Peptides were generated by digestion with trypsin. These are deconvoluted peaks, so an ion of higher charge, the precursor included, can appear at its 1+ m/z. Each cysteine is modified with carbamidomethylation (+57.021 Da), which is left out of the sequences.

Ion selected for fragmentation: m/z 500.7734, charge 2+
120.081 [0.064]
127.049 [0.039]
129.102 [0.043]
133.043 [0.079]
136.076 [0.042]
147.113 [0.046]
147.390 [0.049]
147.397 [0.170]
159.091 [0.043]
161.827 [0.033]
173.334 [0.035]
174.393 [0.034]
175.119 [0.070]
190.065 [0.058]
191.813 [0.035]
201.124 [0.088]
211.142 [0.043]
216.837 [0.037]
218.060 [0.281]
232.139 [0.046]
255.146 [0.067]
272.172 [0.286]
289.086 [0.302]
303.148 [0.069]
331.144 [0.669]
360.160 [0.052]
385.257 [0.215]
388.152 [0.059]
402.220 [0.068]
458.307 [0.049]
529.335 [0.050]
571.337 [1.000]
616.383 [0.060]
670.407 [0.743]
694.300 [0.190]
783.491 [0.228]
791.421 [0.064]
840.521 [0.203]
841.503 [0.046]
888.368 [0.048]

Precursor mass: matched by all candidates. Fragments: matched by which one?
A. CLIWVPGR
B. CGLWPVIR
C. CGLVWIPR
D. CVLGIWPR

Select C (CGLVWIPR).

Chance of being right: 99%
Fragment ions: 133.043 -> a1, 159.091 -> Imm-W, 175.119 -> y1, 190.065 -> a2, 218.060 -> b2, 255.146 -> y2-NH3, 272.172 -> y2, 303.148 -> a3, 331.144 -> b3, 385.257 -> y3, 571.337 -> y4, 670.407 -> y5, 783.491 -> y6, 840.521 -> y7